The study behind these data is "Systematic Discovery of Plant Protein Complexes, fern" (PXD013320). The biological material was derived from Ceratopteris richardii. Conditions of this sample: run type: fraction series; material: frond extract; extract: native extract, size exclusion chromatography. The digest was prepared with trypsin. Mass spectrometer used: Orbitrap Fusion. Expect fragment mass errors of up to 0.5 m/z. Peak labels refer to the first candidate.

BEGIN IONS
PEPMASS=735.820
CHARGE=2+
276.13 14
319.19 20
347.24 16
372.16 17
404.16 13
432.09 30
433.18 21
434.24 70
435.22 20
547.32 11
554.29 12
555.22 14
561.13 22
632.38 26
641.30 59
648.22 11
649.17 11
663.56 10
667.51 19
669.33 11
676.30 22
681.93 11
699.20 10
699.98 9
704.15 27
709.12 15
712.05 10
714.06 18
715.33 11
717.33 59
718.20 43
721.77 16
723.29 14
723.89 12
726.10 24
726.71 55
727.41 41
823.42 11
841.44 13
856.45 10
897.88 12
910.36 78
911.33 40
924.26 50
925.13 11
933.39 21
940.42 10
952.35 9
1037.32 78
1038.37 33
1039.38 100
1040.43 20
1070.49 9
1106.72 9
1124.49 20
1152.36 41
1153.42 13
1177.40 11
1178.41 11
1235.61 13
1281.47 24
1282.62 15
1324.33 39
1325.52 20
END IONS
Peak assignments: 276.13 is y2 +EK; 347.24 is y3 +A; 434.24 is y4 +S; 547.32 is y5 +L; 676.30 is y6 +E; 823.42 is y7 +M[Oxidation]; 910.36 is y8 +S; 1039.38 is y9 +E; 1152.36 is y10 +L; 1281.47 is y11 +E; 641.30 is y11²⁺; 432.09 is b3 +[Acetyl]-M[Oxidation]EL; 561.13 is b4 +E; 648.22 is b5 +S; 924.26 is b7 +M[Oxidation]E; 1037.32 is b8 +L; 1124.49 is b9 +S; 1324.33 is b11 +AE; 1177.40 is b10-H2O; 404.16 is a3; 726.71 is precursor-H2O²⁺; 435.22 is y4 iso1; 911.33 is y8 iso1; 925.13 is b7 iso1; 1038.37 is b8 iso1; 1040.43 is y9 iso1; 1153.42 is y10 iso1; 1282.62 is y11 iso1; 1325.52 is b11 iso1
Potential peptides:
1. [Acetyl]-M[Oxidation]ELESM[Oxidation]ELSAEK: 99%
Mods: acetylation on the N-terminus, oxidation on M1 and oxidation on M6; Monoisotopic mass: 1469.6266 Da; Share of listed intensity explained: 61%; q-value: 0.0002; From protein: Acetylornithine deacetylase (KP509_16G001800, A0A8T2SXP1); Protein's organism: Ceratopteris richardii; Neutral mass: 1469.625 Da